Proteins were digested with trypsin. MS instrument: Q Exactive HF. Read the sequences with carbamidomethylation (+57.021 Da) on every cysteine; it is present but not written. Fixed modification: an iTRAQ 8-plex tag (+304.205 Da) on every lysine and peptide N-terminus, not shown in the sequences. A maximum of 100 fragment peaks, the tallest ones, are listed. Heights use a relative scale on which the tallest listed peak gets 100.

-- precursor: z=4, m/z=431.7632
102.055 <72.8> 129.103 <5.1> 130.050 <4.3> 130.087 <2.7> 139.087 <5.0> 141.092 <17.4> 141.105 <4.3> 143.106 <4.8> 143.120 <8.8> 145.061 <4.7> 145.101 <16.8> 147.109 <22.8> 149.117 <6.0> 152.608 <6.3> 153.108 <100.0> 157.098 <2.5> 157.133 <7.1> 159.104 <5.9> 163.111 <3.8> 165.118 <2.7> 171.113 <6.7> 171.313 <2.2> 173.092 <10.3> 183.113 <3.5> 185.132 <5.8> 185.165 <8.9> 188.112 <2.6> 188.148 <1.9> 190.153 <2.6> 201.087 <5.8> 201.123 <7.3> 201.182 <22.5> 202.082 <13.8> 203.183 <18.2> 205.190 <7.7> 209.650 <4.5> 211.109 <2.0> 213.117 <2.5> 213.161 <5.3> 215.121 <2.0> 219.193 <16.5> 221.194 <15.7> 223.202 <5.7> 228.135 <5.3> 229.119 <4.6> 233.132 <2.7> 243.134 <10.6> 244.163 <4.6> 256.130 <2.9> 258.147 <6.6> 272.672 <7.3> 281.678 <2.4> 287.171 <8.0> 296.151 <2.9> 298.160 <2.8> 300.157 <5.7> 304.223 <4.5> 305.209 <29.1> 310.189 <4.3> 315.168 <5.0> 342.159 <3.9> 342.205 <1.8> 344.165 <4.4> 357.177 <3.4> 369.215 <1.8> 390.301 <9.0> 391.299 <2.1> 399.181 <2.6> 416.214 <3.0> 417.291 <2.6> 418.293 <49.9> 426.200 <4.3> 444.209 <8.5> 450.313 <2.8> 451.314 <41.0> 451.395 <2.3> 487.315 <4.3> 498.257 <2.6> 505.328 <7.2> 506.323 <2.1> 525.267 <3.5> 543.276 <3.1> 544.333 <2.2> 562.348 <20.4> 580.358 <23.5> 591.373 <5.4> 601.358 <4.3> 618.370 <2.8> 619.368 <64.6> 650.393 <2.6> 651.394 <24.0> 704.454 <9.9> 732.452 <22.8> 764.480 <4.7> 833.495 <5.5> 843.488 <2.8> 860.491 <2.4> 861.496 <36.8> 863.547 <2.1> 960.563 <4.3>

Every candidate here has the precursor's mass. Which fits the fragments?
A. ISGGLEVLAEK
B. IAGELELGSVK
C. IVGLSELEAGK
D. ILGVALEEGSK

A. How many b and y ions match? 12 for A, 3 for B, 2 for C and 2 for D.

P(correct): 0.99
Explained peaks: 102.055: imm E; 202.082: internal SGG; 228.135: internal GGL; 281.678: y2-18(2+); 300.157: internal GLE; 305.209: whole tag; 315.168: internal SGGL; 357.177: internal GGLE; 390.301: a1; 418.293: b1; 451.314: y1; 487.315: b2-18; 505.328: b2; 544.333: b3-18; 562.348: b3; 580.358: y2; 591.373: a4; 601.358: b4-18; 619.368: b4; 651.394: y3; 704.454: a5; 732.452: b5; 764.480: y4; 833.495: a6; 843.488: b6-18; 861.496: b6; 863.547: y5; 960.563: b7